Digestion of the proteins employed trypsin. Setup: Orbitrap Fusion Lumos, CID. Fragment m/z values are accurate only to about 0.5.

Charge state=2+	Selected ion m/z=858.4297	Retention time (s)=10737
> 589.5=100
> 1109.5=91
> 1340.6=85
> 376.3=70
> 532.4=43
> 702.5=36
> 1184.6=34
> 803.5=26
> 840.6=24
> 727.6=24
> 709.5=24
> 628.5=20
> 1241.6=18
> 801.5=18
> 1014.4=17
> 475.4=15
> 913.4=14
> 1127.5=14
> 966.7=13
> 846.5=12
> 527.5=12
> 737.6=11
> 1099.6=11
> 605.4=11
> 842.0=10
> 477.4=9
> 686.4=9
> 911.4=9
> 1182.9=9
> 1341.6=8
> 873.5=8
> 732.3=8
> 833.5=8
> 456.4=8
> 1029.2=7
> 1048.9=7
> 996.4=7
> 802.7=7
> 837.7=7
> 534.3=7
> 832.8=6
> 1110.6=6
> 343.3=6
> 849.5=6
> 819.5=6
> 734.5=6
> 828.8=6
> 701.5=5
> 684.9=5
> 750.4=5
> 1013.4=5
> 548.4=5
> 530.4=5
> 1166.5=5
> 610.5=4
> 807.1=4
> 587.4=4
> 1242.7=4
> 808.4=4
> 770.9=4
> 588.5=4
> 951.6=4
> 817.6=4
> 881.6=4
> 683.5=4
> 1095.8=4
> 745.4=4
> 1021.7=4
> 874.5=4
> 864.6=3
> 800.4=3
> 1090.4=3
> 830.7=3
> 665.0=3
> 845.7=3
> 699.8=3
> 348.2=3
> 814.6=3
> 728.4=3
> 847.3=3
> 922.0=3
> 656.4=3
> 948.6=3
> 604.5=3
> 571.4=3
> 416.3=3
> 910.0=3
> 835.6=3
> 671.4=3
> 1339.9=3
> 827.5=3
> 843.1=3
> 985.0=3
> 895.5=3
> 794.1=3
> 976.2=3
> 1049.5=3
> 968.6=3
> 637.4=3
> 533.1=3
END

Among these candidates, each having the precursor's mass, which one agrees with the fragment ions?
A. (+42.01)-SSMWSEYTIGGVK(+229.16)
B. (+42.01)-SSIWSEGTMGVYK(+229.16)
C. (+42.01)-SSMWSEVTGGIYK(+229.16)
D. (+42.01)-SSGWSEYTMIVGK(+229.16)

(+42.01)-SSMWSEYTIGGVK(+229.16), option A.

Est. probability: 99%
Peak annotations: 348.2 b3, 376.3 y1, 475.4 y2, 532.4 y3, 534.3 b4, 571.4 y4-H2O, 589.5 y4, 702.5 y5, 732.3 b6-H2O, 803.5 y6, 913.4 b7, 948.6 y7-H2O, 966.7 y7, 996.4 b8-H2O, 1014.4 b8, 1109.5 b9-H2O, 1110.6 b9-H2O isotope, 1127.5 b9, 1166.5 b10-H2O, 1182.9 y9, 1184.6 b10, 1241.6 b11, 1242.7 b11 isotope, 1340.6 b12, 1341.6 b12 isotope